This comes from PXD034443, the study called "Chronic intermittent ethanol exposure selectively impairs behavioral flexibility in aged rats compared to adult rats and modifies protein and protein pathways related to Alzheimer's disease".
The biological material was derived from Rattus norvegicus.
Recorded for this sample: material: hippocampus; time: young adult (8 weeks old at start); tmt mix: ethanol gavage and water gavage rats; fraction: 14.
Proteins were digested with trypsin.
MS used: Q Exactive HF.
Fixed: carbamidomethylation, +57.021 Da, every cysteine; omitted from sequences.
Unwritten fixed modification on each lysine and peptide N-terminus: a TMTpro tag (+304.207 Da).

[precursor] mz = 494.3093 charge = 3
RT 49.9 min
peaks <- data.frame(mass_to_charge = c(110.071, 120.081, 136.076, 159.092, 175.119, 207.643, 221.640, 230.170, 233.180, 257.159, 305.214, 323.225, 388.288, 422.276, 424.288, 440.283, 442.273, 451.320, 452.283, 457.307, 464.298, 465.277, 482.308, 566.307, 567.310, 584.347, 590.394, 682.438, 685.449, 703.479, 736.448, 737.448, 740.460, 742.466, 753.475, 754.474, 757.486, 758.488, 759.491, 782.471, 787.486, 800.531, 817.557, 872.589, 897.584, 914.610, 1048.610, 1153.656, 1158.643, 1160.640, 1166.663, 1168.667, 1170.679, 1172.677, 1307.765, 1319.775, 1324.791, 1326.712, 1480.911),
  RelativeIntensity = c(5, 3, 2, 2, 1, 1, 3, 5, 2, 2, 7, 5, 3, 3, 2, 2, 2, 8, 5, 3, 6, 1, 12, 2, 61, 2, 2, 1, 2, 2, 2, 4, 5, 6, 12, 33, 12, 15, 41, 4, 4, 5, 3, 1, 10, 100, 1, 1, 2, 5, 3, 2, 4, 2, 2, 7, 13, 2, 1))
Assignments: 451.320 -> y1 +K; 817.557 -> y4 +PLR; 914.610 -> y5 +P; 452.283 -> b1 +F; 567.310 -> b2 +D; 590.394 -> y2-NH3; 703.479 -> y3-NH3; 800.531 -> y4-NH3; 897.584 -> y5-NH3; 424.288 -> a1; 1480.911 -> p; 464.298 -> int PPLR; 120.081 -> Imm-F; 305.214 -> whole tag
Hits:
* FDPPLRK (0.95)
Formula: C57[13C]14H115N13[15N]4O16 | Cleavages seen: 4 of 6 | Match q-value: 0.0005 | Organism: Rattus norvegicus | Observed mass: 1479.906 Da